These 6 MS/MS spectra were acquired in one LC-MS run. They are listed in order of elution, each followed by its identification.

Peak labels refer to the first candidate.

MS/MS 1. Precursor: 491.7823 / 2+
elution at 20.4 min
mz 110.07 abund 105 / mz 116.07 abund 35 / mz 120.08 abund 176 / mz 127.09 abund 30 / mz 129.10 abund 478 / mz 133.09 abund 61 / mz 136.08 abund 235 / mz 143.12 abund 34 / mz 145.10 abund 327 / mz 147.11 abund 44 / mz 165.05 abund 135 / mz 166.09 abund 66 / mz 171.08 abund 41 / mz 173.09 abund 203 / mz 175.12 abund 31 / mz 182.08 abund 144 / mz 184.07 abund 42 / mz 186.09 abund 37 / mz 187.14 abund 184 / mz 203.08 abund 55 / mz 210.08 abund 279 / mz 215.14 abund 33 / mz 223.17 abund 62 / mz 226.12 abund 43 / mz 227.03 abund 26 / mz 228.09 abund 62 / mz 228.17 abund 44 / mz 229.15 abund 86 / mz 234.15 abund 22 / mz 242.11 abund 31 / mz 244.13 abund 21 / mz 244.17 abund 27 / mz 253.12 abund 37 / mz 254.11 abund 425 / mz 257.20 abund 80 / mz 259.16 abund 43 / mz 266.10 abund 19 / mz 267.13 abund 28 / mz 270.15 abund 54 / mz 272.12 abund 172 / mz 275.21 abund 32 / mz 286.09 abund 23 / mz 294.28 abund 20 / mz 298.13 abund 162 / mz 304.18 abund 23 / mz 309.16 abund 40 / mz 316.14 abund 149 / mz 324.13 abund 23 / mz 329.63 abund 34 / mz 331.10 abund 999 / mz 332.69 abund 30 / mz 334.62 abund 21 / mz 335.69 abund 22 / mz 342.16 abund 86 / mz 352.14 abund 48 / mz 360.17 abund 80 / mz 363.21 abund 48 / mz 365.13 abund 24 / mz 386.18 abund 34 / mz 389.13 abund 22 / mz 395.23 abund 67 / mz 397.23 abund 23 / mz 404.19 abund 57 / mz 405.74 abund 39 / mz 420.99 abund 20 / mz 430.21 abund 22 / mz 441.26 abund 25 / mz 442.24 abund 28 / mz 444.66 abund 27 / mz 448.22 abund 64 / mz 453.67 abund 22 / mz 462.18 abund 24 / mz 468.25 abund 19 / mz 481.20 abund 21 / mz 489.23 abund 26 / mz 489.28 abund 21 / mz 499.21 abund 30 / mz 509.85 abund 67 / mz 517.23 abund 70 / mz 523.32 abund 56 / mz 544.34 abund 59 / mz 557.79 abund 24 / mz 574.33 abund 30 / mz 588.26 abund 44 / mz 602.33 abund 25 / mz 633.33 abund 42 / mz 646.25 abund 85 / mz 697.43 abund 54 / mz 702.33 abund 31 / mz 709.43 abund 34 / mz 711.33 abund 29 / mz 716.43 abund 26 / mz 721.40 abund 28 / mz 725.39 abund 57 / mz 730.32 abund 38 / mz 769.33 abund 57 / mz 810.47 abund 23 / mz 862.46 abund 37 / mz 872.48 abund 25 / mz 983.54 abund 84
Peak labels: {"166.09": "y1 +F", "267.13": "y2 +T", "395.23": "y3 +K", "523.32": "y4 +K", "709.43": "y6 +SV", "810.47": "y7 +T", "405.74": "y7++", "441.26": "y8++ +A", "173.09": "b2 +TA", "716.43": "b7", "145.10": "a2", "120.08": "imm F"}
ID: TATSVKKTF
Confidence: highly likely
Other contenders: -

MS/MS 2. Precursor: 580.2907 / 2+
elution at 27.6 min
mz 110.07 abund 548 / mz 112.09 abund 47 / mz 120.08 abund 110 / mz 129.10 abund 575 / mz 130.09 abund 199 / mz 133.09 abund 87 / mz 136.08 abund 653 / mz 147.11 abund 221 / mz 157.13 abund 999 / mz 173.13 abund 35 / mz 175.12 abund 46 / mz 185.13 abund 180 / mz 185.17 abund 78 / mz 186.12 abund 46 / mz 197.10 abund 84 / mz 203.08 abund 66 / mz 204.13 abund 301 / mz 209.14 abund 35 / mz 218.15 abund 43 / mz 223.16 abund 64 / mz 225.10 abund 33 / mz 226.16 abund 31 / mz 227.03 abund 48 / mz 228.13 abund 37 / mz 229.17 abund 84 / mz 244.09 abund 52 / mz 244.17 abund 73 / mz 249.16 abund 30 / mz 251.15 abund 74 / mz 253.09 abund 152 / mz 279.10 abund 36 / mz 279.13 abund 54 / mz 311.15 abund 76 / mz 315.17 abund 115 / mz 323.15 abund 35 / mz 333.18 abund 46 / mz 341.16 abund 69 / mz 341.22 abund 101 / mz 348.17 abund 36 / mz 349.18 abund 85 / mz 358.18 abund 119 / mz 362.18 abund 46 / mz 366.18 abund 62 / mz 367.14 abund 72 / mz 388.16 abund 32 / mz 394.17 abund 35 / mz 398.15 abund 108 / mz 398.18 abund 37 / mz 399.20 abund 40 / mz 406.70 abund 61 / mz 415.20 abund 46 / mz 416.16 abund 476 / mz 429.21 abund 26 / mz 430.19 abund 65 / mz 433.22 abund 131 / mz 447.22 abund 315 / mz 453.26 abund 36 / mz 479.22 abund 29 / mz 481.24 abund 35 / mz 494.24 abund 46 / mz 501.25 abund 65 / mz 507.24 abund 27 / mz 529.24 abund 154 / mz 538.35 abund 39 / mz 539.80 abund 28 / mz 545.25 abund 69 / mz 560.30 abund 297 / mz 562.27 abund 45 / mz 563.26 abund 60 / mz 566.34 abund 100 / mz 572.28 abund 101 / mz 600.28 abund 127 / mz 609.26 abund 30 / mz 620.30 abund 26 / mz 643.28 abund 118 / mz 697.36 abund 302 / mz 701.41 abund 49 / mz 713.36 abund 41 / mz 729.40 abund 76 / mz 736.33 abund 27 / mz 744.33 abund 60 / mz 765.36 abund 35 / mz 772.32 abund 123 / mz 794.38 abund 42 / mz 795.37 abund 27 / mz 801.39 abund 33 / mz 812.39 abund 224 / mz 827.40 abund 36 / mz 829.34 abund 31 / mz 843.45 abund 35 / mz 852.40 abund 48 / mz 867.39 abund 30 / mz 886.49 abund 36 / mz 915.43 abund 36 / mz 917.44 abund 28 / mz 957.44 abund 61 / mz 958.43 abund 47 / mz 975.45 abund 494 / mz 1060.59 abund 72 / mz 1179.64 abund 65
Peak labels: {"147.11": "y1 +K", "204.13": "y2 +G", "333.18": "y3 +E", "447.22": "y4 +N", "560.30": "y5 +I", "697.36": "y6 +H", "349.18": "y6++", "812.39": "y7 +D", "406.70": "y7++", "975.45": "y8 +Y", "185.13": "b2 +AI", "600.28": "b5 +YDH", "713.36": "b6 +I", "827.40": "b7 +N", "507.24": "b9++ +EG", "129.10": "y1-H2O", "130.09": "y1-NH3", "186.12": "y2-H2O", "315.17": "y3-H2O", "429.21": "y4-H2O", "430.19": "y4-NH3", "794.38": "y7-H2O", "795.37": "y7-NH3", "957.44": "y8-H2O", "958.43": "y8-NH3", "157.13": "a2", "572.28": "a5", "223.16": "internal HI-CO", "225.10": "internal DH-CO", "228.13": "internal IN", "244.09": "internal NE", "251.15": "internal HI", "253.09": "internal DH", "279.10": "internal YD", "366.18": "internal DHI", "416.16": "internal YDH", "494.24": "internal HINE", "529.24": "internal IYDH", "110.07": "imm H", "136.08": "imm Y"}
ID: AIYDHINEGK
Confidence: almost certain
Other contenders: -

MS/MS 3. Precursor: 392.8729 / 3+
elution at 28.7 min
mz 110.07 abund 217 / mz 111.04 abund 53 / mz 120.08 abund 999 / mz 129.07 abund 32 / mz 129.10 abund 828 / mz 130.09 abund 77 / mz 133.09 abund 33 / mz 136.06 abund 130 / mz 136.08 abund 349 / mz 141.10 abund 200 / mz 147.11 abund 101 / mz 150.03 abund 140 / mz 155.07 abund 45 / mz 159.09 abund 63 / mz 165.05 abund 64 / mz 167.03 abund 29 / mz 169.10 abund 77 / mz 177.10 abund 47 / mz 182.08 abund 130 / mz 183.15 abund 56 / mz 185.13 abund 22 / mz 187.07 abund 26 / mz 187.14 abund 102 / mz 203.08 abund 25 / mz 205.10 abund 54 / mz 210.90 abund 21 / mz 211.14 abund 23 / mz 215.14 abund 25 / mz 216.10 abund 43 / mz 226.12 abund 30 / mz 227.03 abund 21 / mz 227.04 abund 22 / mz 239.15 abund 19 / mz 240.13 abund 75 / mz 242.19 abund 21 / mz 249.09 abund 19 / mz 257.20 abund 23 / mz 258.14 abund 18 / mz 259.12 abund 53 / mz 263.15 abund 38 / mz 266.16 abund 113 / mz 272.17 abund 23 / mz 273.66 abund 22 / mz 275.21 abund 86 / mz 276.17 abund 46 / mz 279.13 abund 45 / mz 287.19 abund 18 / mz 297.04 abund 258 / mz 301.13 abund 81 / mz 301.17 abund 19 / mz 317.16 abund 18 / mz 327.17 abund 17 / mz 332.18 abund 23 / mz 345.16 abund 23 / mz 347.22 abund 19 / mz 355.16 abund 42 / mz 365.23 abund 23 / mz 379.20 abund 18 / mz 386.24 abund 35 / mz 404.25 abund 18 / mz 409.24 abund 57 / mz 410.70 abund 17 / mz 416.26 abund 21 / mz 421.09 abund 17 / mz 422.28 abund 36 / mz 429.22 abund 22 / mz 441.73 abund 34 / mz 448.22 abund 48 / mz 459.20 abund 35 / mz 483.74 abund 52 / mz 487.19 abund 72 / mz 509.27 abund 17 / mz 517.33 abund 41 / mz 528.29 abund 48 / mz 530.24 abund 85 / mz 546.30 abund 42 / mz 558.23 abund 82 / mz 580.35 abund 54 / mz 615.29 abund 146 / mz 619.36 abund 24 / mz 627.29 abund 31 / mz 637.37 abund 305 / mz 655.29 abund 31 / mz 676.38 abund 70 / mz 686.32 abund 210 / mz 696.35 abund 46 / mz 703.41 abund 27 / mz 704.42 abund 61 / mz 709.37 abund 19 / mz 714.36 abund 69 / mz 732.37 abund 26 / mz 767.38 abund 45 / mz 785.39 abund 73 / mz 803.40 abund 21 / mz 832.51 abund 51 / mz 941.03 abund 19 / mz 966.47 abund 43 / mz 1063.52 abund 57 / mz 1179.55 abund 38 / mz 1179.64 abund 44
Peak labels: {"182.08": "y1 +Y", "409.24": "y3 +KV", "546.30": "y4 +H", "273.66": "y4++", "709.37": "y5 +Y", "448.22": "y7++ +GE", "966.47": "y8 +A", "483.74": "y8++", "1063.52": "y9 +P", "211.14": "b2 +LP", "528.29": "y4-H2O", "410.70": "y6-H2O++", "183.15": "a2", "110.07": "imm H", "136.08": "imm Y"}
ID: LPAGEYHKVY
Confidence: almost certain
Other contenders: -

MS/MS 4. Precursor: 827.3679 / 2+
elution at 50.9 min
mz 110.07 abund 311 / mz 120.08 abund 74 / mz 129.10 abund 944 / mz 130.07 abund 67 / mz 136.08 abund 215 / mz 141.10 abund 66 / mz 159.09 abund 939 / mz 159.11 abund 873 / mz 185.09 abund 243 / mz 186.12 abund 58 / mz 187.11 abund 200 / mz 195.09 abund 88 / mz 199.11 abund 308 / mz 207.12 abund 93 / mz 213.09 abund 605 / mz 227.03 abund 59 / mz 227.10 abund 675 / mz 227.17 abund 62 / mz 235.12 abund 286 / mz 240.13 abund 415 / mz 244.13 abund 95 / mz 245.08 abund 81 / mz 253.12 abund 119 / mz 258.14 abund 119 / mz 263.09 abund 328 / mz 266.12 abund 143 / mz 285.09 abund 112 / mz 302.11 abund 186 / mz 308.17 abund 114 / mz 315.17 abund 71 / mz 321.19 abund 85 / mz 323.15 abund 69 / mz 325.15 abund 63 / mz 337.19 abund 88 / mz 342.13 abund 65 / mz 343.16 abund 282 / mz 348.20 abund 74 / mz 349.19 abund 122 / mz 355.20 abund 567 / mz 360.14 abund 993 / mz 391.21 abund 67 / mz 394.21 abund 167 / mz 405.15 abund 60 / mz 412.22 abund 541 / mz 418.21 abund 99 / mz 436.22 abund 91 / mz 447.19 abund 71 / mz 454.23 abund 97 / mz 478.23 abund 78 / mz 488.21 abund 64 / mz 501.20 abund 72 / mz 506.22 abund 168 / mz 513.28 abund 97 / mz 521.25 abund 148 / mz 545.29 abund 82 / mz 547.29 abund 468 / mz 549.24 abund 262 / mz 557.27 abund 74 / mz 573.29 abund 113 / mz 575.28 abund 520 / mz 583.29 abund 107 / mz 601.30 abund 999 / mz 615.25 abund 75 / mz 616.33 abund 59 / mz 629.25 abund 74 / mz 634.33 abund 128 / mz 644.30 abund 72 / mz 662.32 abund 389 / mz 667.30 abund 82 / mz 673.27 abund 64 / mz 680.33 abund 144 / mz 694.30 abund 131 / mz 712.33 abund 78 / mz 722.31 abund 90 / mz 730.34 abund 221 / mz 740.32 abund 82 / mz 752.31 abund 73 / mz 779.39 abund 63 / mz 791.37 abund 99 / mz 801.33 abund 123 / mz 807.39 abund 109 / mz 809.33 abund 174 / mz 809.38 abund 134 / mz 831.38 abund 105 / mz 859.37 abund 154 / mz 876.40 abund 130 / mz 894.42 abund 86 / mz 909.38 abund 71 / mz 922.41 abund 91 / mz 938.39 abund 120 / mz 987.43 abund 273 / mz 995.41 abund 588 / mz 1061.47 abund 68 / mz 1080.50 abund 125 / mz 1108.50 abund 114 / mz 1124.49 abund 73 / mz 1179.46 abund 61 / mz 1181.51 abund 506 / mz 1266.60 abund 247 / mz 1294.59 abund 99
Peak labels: {"263.09": "y2 +DE", "360.14": "y3 +P", "667.30": "y6 +HGI", "187.11": "b2 +SV", "488.21": "b4 +WD", "722.31": "b6 +YA", "859.37": "b7 +H", "987.43": "b8 +Q", "1124.49": "b9 +H", "1181.51": "b10 +G", "1294.59": "b11 +I", "245.08": "y2-H2O", "342.13": "y3-H2O", "159.11": "a2", "831.38": "a7", "1266.60": "a11", "308.17": "internal HGI", "323.15": "internal QHG", "110.07": "imm H", "136.08": "imm Y", "159.09": "imm W"}
ID: SVWDYAHQHGIPDE
Confidence: almost certain
Other contenders: -

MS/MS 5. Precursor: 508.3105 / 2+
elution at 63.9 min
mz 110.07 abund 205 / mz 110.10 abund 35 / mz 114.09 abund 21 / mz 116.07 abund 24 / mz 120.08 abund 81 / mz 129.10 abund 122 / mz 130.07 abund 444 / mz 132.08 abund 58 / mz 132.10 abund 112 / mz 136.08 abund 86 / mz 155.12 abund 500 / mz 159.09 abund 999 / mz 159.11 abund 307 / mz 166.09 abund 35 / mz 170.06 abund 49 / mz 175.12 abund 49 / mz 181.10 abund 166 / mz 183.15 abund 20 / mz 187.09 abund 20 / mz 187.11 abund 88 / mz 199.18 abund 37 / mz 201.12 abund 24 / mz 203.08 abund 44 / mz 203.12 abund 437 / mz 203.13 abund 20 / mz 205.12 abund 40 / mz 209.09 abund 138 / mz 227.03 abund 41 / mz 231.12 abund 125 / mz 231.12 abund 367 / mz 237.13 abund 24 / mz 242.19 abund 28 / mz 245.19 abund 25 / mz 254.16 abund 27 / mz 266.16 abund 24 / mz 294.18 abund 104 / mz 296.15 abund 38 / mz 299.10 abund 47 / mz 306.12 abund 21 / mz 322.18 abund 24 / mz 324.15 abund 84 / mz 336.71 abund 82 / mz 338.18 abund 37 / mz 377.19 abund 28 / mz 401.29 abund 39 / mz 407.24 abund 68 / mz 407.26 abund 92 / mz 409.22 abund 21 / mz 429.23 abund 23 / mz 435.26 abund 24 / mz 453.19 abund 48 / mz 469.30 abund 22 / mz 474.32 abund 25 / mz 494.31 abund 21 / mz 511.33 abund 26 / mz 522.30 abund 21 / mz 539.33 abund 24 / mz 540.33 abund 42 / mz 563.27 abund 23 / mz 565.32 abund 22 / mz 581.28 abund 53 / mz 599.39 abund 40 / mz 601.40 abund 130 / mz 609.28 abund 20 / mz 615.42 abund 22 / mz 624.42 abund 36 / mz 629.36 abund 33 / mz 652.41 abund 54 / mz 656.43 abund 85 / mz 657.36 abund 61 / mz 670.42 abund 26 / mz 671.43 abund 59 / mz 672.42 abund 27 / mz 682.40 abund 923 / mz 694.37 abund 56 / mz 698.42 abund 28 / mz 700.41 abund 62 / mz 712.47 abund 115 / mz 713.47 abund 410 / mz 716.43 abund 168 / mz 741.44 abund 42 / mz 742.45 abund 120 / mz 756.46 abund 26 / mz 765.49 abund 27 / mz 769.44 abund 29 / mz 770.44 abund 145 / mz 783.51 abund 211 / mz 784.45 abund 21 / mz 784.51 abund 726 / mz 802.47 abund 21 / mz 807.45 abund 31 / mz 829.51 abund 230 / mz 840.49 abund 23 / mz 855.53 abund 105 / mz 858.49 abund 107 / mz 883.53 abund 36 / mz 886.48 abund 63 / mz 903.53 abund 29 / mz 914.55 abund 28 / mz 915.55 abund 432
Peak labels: {"175.12": "y1 +R", "401.29": "y3 +LL", "601.40": "y5 +TV", "716.43": "y6 +D", "829.51": "y7 +L", "187.11": "b2 +SV", "698.42": "y6-H2O", "159.11": "a2"}
ID: SVLDTVLLR
Confidence: highly likely
Other contenders: -
Looks chimeric with: VMAPRTLLL/2 at m/z 507.31, with y1 132.10, b2 231.12, y2 245.19, y5 615.42, y6 712.47, b7 769.44, y7 783.51, y8 914.55

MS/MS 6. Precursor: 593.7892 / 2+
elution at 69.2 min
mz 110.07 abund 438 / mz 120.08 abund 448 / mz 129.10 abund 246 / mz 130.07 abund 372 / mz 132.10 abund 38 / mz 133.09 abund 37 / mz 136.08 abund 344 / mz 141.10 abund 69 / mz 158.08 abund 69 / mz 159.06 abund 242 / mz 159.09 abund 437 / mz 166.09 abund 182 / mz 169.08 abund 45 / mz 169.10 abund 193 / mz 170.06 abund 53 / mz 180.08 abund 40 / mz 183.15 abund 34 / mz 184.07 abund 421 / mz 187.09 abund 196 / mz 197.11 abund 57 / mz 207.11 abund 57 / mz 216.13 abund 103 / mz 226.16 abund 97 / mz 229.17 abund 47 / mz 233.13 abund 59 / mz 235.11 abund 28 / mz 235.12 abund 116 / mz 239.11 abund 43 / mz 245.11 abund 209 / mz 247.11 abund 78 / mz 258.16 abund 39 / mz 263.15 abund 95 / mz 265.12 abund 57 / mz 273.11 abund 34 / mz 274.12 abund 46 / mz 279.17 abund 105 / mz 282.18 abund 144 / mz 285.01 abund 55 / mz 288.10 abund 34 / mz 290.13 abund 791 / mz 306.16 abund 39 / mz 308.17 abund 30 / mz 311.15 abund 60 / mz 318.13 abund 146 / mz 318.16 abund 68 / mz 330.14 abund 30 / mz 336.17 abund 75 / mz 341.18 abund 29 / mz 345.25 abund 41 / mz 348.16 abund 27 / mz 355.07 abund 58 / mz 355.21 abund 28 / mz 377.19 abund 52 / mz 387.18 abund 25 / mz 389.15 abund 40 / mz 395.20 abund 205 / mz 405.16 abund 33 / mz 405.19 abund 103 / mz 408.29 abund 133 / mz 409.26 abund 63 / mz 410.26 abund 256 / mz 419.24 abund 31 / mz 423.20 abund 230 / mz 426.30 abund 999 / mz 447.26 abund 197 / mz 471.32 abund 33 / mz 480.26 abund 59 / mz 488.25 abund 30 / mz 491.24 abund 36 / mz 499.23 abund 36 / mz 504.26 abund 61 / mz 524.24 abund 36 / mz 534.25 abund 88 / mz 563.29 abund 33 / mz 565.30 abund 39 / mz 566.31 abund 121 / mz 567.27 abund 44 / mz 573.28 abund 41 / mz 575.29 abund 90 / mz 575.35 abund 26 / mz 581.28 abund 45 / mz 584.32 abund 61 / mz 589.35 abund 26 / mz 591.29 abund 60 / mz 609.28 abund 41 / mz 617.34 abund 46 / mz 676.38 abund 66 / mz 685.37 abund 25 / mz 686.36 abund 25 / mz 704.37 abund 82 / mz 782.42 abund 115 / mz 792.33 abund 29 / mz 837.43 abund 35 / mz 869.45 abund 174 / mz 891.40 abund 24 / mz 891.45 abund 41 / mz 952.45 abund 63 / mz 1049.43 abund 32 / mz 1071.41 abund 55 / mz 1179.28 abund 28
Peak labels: {"166.09": "y1 +F", "279.17": "y2 +L", "447.26": "y4 +PA", "584.32": "y5 +H", "685.37": "y6 +T", "782.42": "y7 +P", "869.45": "y8 +S", "318.13": "b2 +MW", "405.16": "b3 +S", "290.13": "a2", "282.18": "internal PAL", "306.16": "internal HPA", "318.16": "internal PTH-H2O", "336.17": "internal PTH", "419.24": "internal HPAL", "423.20": "internal SPTH", "504.26": "internal PTHPA", "617.34": "internal PTHPAL", "110.07": "imm H", "120.08": "imm F", "159.09": "imm W"}
ID: MWSPTHPALF
Confidence: almost certain
Other contenders: -

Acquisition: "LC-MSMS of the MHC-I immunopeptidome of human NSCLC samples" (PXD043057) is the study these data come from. Biological source: Homo sapiens. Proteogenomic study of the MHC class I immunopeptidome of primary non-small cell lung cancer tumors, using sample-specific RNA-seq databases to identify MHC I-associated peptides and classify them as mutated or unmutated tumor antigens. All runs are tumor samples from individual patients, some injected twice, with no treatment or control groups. Sample conditions: material: lung tumor tissue; clinical group: non-small cell lung carcinoma; extract: MHC class I immunoprecipitation (W6/32), eluted peptides. Protease: none. Recorded on orbitrap.